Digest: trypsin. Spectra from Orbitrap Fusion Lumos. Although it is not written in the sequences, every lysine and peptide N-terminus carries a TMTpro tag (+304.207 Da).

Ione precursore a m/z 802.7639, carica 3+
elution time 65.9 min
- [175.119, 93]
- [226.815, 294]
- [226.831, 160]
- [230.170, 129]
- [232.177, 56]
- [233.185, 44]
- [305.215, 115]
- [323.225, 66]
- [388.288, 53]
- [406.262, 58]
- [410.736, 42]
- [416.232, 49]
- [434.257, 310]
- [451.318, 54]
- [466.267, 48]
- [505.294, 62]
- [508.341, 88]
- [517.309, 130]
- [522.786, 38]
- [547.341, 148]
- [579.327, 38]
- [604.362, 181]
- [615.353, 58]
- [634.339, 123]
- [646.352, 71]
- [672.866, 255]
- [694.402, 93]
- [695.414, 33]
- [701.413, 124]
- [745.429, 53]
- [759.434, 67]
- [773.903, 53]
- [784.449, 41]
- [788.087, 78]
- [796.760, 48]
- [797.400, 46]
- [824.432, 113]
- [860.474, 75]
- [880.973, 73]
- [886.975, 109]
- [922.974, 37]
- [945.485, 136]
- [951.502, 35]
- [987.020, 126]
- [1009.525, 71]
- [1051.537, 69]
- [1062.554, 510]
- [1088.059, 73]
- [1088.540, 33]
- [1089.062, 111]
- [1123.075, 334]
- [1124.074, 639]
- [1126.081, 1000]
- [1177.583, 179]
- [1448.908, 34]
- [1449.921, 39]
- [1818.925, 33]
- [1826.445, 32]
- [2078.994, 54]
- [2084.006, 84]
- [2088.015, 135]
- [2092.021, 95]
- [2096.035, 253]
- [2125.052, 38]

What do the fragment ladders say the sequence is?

The precursor has m/z 802.7639 and charge 3+, which gives a neutral mass of 2405.270 Da.

y series | from C-terminus | start H2O + H+ (19.018):
y1 175.119: +156.101 = R
y ion 517.309: +342.190 = a mass that would fit R + W
y ion 646.352: +129.043 = E
y ion 759.434: +113.082 = L/I
y ion 860.474: +101.040 = T
y ion 1062.554: +202.080 = a mass that would fit A + M, or C + V, or T + T
y ion 1177.583: +115.029 = D
Between the last y ion and the whole peptide (MH+): 1228.69 = a gap that this step does not resolve

From the N-terminus, the b series, with one proton (1.007) as its origin:
b1 434.257: +433.250 = E with the terminal +304.21
b2 505.294: +71.037 = A
b3 634.339: +129.045 = E
b4 797.400: +163.061 = Y

From b 797.400, y 1177.583 and the neutral mass: 432.30 = K(+304.21)

These singly charged ions give only part of the sequence: EAEYKD[202.080 Da]TLE[342.190 Da]R. Each L may be isoleucine.

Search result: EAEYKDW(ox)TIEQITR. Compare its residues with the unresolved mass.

202.080 Da is W(ox), whose residues add up to 202.074.
342.190 Da is QIT, whose residues add up to 342.190.
The peptide's calculated mass is 2405.272 Da.

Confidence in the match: 0.90
Fragment ions: 175.12 is y1, 305.22 is tag ion, 406.26 is a1, 434.26 is b1, 505.29 is b2, 517.31 is y4, 615.35 is b5 2+, 634.34 is b3, 646.35 is y5, 672.87 is b6 2+, 759.43 is y6, 773.90 is b7 2+, 796.76 is p-H2O 3+, 797.40 is b4, 824.43 is b8 2+, 860.47 is y7, 880.97 is b9 2+, 886.98 is y11 2+, 945.49 is b10 2+, 951.50 is y12 2+, 987.02 is y13 2+, 1009.53 is b11 2+, 1062.55 is y8, 1177.58 is y9